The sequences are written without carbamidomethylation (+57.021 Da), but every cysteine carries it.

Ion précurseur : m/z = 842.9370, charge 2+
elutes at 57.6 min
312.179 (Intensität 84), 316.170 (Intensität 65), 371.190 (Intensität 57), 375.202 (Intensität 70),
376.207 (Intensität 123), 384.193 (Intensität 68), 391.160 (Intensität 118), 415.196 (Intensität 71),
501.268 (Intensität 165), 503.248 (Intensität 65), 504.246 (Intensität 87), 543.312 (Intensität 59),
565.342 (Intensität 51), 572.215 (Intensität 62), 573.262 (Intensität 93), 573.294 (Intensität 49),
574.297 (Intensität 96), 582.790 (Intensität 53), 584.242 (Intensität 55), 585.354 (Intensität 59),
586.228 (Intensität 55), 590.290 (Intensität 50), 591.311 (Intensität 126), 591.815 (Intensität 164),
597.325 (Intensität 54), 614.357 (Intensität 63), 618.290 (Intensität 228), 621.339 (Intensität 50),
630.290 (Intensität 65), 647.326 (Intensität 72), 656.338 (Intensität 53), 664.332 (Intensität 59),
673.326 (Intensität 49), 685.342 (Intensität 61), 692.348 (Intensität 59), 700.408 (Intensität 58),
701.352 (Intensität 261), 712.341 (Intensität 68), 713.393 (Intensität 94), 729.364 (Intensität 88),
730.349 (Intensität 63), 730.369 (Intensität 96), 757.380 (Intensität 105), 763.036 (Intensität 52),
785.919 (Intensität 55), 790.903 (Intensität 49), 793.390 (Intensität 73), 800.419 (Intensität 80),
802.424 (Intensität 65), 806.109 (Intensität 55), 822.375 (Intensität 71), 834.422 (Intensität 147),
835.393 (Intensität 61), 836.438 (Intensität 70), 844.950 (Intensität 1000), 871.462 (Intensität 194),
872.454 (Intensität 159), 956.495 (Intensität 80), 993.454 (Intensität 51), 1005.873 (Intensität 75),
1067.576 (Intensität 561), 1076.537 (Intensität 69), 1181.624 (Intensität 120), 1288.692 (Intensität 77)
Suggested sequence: NLFENPVAVQFNHR
Confidence in the match: 99%
Modifications: none | Precursor mass error: +6.7 ppm | Explained intensity: 38% | Observed mass: 1683.859 Da
Peak annotations:
312.179 (Intensität 84) <y2>, 316.170 (Intensität 65) <?>, 371.190 (Intensität 57) <?>, 375.202 (Intensität 70) <b3>,
376.207 (Intensität 123) <?>, 384.193 (Intensität 68) <?>, 391.160 (Intensität 118) <int FEN>, 415.196 (Intensität 71) <?>,
501.268 (Intensität 165) <?>, 503.248 (Intensität 65) <?>, 504.246 (Intensität 87) <b4>, 543.312 (Intensität 59) <?>,
565.342 (Intensität 51) <?>, 572.215 (Intensität 62) <?>, 573.262 (Intensität 93) <?>, 573.294 (Intensität 49) <y4>,
574.297 (Intensität 96) <?>, 582.790 (Intensität 53) <y10-NH3++>, 584.242 (Intensität 55) <?>, 585.354 (Intensität 59) <?>,
586.228 (Intensität 55) <?>, 590.290 (Intensität 50) <?>, 591.311 (Intensität 126) <y10++>, 591.815 (Intensität 164) <y10++ isotope>,
597.325 (Intensität 54) <?>, 614.357 (Intensität 63) <?>, 618.290 (Intensität 228) <b5>, 621.339 (Intensität 50) <?>,
630.290 (Intensität 65) <?>, 647.326 (Intensität 72) <y11-NH3++>, 656.338 (Intensität 53) <?>, 664.332 (Intensität 59) <?>,
673.326 (Intensität 49) <?>, 685.342 (Intensität 61) <?>, 692.348 (Intensität 59) <?>, 700.408 (Intensität 58) <?>,
701.352 (Intensität 261) <y5>, 712.341 (Intensität 68) <?>, 713.393 (Intensität 94) <?>, 729.364 (Intensität 88) <y12++>,
730.349 (Intensität 63) <?>, 730.369 (Intensität 96) <?>, 757.380 (Intensität 105) <?>, 763.036 (Intensität 52) <?>,
785.919 (Intensität 55) <y13++>, 790.903 (Intensität 49) <?>, 793.390 (Intensität 73) <?>, 800.419 (Intensität 80) <y6>,
802.424 (Intensität 65) <?>, 806.109 (Intensität 55) <?>, 822.375 (Intensität 71) <?>, 834.422 (Intensität 147) <parent-NH3++>,
835.393 (Intensität 61) <?>, 836.438 (Intensität 70) <?>, 844.950 (Intensität 1000) <?>, 871.462 (Intensität 194) <y7>,
872.454 (Intensität 159) <?>, 956.495 (Intensität 80) <?>, 993.454 (Intensität 51) <?>, 1005.873 (Intensität 75) <?>,
1067.576 (Intensität 561) <y9>, 1076.537 (Intensität 69) <?>, 1181.624 (Intensität 120) <y10>, 1288.692 (Intensität 77) <?>

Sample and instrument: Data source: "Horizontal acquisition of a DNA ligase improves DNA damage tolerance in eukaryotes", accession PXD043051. Sample origin: Adineta vaga. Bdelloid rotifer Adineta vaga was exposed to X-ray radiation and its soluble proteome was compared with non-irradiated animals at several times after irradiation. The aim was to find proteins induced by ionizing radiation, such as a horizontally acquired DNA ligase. Recorded for this sample: material: whole animal soluble protein extract. The peptides result from digestion with trypsin. Instrument | timsTOF Pro.